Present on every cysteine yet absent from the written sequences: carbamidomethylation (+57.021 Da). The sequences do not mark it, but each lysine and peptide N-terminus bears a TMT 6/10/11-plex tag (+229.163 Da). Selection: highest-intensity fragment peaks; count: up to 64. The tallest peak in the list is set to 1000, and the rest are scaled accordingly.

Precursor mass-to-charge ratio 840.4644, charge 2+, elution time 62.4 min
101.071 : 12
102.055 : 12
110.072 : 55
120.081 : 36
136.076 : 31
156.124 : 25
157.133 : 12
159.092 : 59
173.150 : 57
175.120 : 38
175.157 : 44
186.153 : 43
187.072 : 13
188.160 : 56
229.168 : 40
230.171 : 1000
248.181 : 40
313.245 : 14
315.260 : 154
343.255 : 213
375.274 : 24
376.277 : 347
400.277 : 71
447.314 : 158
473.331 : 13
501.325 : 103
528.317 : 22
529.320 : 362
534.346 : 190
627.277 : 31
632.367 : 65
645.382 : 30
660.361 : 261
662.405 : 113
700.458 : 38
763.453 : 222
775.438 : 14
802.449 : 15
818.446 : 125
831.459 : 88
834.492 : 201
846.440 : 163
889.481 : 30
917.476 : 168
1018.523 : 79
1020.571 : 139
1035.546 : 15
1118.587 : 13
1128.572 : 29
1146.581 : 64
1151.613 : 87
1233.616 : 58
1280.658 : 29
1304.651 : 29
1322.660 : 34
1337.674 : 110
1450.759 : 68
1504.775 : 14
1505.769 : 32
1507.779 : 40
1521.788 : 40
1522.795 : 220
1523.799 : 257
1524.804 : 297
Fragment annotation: 101.071 (Imm-Q) | 102.055 (Imm-E) | 159.092 (Imm-W) | 187.072 (int(GE)) | 230.171 (cleaved tag) | 315.260 (a1) | 343.255 (b1) | 376.277 (y1) | 400.277 (b2) | 447.314 (y2) | 501.325 (a3) | 529.320 (b3) | 534.346 (y3) | 632.367 (a4) | 645.382 (y4-NH3) | 660.361 (b4) | 662.405 (y4) | 763.453 (y5) | 818.446 (a5) | 831.459 (p-H2O^2) | 834.492 (y6) | 846.440 (b5) | 889.481 (a6) | 917.476 (b6) | 1018.523 (b7) | 1020.571 (y7) | 1118.587 (a8) | 1128.572 (b8-H2O) | 1146.581 (b8) | 1151.613 (y8) | 1233.616 (b9) | 1280.658 (y9) | 1304.651 (b10) | 1337.674 (y10)
Proposed peptide: LGEMWATQSAK
Reliability: 99%
Molecular formula: C69[13C]8H124N16[15N]2O21S | Monoisotopic mass: 1678.9118 Da | Precursor error: +1.4 ppm | Cleavages seen: 10 of 10 | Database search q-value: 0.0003 | From protein: High mobility group protein B2 (HMGB2, I3JI16) | Residues: 130-140 | Protein's organism: Oreochromis niloticus | Neutral mass: 1678.914 Da | Order not fixed by the main ion series: none

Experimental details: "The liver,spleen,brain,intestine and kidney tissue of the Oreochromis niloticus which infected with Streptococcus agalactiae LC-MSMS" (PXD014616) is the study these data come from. The specimen is from Oreochromis niloticus niloticus. Proteins were cut into peptides with trypsin. Acquisition: HCD on Q Exactive.